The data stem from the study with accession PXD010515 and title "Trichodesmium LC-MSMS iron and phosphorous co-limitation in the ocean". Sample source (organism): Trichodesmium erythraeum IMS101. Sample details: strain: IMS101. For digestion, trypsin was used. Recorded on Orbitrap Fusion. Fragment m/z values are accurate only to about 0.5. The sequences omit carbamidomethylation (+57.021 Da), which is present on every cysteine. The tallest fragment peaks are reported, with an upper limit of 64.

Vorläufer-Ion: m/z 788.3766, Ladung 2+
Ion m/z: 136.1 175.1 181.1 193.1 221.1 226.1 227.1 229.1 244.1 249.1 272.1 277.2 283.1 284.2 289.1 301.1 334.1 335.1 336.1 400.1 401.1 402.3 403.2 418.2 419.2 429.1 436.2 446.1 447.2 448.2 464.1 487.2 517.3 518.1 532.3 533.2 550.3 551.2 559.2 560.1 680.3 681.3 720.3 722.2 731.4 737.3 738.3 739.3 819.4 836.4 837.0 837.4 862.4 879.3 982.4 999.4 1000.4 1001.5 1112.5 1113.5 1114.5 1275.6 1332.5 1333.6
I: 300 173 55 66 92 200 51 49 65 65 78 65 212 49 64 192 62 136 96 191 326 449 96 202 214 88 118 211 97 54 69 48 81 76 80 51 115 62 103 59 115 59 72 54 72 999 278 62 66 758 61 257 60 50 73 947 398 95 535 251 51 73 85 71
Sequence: ENGYLYVGYDLNR
P(correct): 99%
Alternatives: nothing close
Modifications: none
Molecular formula: C71H102N18O23
Monoisotopic mass: 1574.7365 Da
Mass error: +1.3 ppm
Measured neutral mass: 1574.739 Da
Order not shown by the fragments: E1-N2
Peak identities:
mz,ion
737.3,y6
999.4,y8
836.4,y7
1112.5,y9
402.3,y3
1000.4,y8+i
136.1,imm Y
738.3,y6+i
1113.5,y9+i
419.2,y7(2+)
283.1,b3-H2O
446.1,b4-H2O
226.1,b2-H2O
301.1,b3
175.1,y1
436.2,a4
680.3,y5
559.2,b5-H2O
403.2,y3+i
1332.5,y11
517.3,y4
272.1,y2-NH3
982.4,y8-NH3
1275.6,y10
720.3,y6-NH3
1333.6,y11+i
464.1,b4
819.4,y7-NH3
244.1,b2
289.1,y2
681.3,y5+i
722.2,b6-H2O
879.3,b8-NH3